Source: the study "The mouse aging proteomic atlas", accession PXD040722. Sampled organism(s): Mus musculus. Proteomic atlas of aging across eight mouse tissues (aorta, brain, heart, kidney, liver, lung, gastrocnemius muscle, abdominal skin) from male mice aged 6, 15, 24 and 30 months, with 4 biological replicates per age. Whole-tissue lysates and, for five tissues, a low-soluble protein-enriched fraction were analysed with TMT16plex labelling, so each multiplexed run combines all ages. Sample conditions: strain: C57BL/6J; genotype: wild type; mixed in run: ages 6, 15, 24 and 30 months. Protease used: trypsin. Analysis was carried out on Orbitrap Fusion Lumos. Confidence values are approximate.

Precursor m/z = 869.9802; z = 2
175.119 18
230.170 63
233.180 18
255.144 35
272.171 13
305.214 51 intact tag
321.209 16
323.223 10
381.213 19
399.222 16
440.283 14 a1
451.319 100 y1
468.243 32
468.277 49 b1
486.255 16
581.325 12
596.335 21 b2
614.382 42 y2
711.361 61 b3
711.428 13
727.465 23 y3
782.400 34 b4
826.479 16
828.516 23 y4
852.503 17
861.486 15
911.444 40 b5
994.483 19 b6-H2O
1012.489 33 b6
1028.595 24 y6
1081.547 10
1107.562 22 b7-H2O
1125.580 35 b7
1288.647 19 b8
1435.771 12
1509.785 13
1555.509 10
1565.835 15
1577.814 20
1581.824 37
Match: (+304.21)-YQDAETLYK(+304.21) [very high, 99%]
Formula: C67[13C]14H125N13[15N]4O24; Monoisotopic mass: 1737.9434 Da; Precursor error: +1.4 ppm; Intensity explained: 58%; Backbone bonds with an ion: 8 of 8; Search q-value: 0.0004; Protein: Kinesin light chain 2 (Klc2, O88448)